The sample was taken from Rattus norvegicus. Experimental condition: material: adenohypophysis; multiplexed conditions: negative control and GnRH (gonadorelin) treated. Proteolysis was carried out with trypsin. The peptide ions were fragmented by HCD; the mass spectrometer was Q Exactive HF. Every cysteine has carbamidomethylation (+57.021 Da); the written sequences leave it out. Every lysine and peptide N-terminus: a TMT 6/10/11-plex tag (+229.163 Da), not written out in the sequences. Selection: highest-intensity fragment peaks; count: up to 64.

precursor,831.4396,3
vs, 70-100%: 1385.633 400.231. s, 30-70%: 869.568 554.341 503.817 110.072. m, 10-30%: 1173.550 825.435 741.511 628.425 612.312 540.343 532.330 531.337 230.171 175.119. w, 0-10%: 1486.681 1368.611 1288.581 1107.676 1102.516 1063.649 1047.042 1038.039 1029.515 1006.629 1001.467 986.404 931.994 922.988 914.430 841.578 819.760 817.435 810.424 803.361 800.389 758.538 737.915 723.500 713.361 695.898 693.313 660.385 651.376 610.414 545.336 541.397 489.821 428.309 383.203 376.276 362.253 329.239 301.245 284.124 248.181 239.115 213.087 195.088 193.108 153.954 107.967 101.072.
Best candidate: VVLSLQHTPDATSNSTPDPQR
Posterior probability: 0.99
Calculated monoisotopic mass: 2491.2870 Da
Error: +4.0 ppm
Bonds covered: 18 of 20
Species: Rattus norvegicus
Measured neutral mass: 2491.297 Da
Order not shown by the fragments: P17-D18, P19-Q20
Fragment matches:
| m/z | ion |
|---|---|
| 101.072 | imm(Q) |
| 110.072 | imm(H) |
| 175.119 | y1 |
| 213.087 | internal PD |
| 230.171 | tag ion |
| 239.115 | internal HT |
| 284.124 | internal PDA |
| 301.245 | a1 |
| 329.239 | b1 |
| 383.203 | y3-NH3 |
| 400.231 | y3 |
| 428.309 | b2 |
| 503.817 | b7 2+ |
| 541.397 | b3 |
| 545.336 | b8-H2O 2+ |
| 554.341 | b8 2+ |
| 610.414 | b4-H2O |
| 612.312 | y5 |
| 628.425 | b4 |
| 651.376 | b10-H2O 2+ |
| 660.385 | b10 2+ |
| 693.313 | y13 2+ |
| 695.898 | b11 2+ |
| 713.361 | y6 |
| 723.500 | b5-H2O |
| 737.915 | b12-NH3 2+ |
| 741.511 | b5 |
| 800.389 | y7 |
| 803.361 | y15-H2O 2+ |
| 825.435 | precursor-H2O 3+ |
| 841.578 | a6 |
| 869.568 | b6 |
| 914.430 | y8 |
| 931.994 | b16-H2O 2+ |
| 1001.467 | y9 |
| 1006.629 | b7 |
| 1038.039 | b18-H2O 2+ |
| 1047.042 | b18 2+ |
| 1102.516 | y10 |
| 1107.676 | b8 |
| 1173.550 | y11 |
| 1288.581 | y12 |
| 1368.611 | y13-NH3 |
| 1385.633 | y13 |
| 1486.681 | y14 |